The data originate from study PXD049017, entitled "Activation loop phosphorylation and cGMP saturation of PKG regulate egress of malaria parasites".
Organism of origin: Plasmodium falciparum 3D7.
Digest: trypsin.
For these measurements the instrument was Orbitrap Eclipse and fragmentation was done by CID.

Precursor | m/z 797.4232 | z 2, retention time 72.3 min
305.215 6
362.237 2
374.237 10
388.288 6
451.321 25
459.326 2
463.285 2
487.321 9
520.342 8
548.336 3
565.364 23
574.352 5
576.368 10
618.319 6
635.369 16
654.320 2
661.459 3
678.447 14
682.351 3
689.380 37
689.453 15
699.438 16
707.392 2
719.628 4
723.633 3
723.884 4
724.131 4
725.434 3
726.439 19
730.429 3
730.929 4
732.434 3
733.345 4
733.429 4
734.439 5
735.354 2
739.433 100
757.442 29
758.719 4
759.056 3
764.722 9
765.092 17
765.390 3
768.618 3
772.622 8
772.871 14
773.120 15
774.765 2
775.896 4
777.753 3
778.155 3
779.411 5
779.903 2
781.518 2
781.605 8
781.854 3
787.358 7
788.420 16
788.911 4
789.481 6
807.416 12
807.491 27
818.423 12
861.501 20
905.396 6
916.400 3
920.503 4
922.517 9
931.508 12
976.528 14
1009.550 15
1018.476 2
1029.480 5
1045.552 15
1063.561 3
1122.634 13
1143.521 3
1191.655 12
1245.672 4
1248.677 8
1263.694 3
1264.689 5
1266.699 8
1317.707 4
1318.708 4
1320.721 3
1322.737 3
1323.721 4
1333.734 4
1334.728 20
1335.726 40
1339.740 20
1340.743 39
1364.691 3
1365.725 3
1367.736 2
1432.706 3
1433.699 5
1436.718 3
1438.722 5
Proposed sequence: (tmtpro)-S(ph)LSDEINK(tmtpro)
Match probability: 0.99
Runners-up: none
Modified residues: a TMTpro tag on the N-terminus, phosphorylation on S1 and a TMTpro tag on K8; Chemical formula: C53[13C]14H115N12[15N]4O25P; Cleavages seen: 7 of 7; Protein: Plasmodium RESA N-terminal domain-containing protein (PF3D7_0936800, Q8I2F2); Neutral mass: 1592.832 Da; Stretches of unproven order: none
Matched peaks: 305.22 is whole tag | 451.32 is y1 | 487.32 is b2-H3PO4 | 548.34 is y2-NH3 | 565.36 is y2 | 574.35 is b3-H3PO4 | 654.32 is b3-H2O | 678.45 is y3 | 689.38 is b4-H3PO4 | 787.36 is b4 | 788.42 is precursor-H2O++ | 788.91 is precursor-NH3++ | 789.48 is y4-H2O | 807.49 is y4 | 818.42 is b5-H3PO4 | 916.40 is b5 | 922.52 is y5 | 931.51 is b6-H3PO4 | 1009.55 is y6 | 1029.48 is b6 | 1045.55 is b7-H3PO4 | 1122.63 is y7 | 1143.52 is b7